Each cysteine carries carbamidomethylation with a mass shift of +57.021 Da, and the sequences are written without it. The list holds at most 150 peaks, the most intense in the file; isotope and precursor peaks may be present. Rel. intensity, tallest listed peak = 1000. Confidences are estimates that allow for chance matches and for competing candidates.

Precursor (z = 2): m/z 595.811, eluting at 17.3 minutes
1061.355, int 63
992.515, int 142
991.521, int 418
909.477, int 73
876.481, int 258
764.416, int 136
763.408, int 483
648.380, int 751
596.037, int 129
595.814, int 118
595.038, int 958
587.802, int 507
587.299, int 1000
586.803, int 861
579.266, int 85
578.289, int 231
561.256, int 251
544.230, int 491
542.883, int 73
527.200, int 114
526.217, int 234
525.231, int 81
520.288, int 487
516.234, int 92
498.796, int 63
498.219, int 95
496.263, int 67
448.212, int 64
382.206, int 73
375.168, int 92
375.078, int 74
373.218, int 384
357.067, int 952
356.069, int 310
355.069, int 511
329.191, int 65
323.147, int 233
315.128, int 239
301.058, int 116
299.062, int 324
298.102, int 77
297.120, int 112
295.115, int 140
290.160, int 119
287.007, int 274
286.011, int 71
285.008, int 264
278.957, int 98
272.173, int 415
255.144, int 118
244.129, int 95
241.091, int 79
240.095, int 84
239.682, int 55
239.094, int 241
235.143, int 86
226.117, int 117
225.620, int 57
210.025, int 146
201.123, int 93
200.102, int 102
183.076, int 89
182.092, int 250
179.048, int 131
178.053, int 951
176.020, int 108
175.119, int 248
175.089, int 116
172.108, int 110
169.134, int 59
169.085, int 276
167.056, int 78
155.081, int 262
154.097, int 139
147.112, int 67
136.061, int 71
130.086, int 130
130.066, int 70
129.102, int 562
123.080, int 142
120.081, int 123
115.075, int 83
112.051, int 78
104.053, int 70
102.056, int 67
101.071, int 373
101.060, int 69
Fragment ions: 175.119 y_1, 272.173 y_2, 373.218 y_3, 520.288 y_4, 648.380 y_5, 763.408 y_6, 382.206 y_6²⁺, 876.481 y_7, 991.521 y_8, 496.263 y_8²⁺, 200.102 b_2, 315.128 b_3, 255.144 y_2-NH3, 182.092 b_2-H2O, 183.076 b_2-NH3, 297.120 b_3-H2O, 298.102 b_3-NH3, 525.231 b_5-H2O, 526.217 b_5-NH3, 101.071 a_1, 172.108 a_2, 586.803 p-H2O²⁺, 587.299 p-NH3²⁺, 595.814 p²⁺, 244.129 int(DK), 120.081 immonium F, 587.802 p-NH3²⁺ iso1, 764.416 y_6 iso1
Suggested sequence: QADLDKFTPR [99%]
Calculated monoisotopic mass: 1189.6091 Da | Share of listed intensity explained: 43% | Cleavages seen: 8 of 9 | Taxon: Homo sapiens | Neutral mass: 1189.607 Da

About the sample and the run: Material from Homo sapiens was analysed. The sample: material: ejaculated spermatozoa. Enzyme used for proteolysis: trypsin. The spectra were recorded with HCD fragmentation.